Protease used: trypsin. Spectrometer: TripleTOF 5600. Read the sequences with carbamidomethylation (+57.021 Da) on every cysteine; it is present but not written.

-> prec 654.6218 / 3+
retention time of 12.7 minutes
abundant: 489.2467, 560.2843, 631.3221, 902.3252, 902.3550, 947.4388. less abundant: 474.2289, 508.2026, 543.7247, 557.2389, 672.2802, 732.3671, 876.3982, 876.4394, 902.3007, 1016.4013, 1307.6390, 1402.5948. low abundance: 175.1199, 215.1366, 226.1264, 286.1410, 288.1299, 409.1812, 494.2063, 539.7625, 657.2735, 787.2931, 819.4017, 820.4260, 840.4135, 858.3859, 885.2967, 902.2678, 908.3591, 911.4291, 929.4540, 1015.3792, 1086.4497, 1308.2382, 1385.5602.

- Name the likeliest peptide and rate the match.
  RGGGGGDDDDIAGSTAAGQER, probability 0.99

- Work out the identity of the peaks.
  y1 = 175.1199, y10^2+ = 474.2289, y4 = 489.2467, b11^2+ = 508.2026, b12^2+ = 543.7247, b7 = 557.2389, y5 = 560.2843, y6 = 631.3221, b15-H2O^2+ = 657.2735, b8 = 672.2802, y7 = 732.3671, b9 = 787.2931, y8 = 819.4017, b10-NH3 = 885.2967, b10 = 902.3252, y10-H2O = 929.4540, y10 = 947.4388, b12 = 1086.4497, b16-NH3 = 1385.5602, b16 = 1402.5948

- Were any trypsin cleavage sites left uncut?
  Missed sites: 1, after R1.

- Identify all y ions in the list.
  y1, y4, y5, y6, y7, y8 and y10.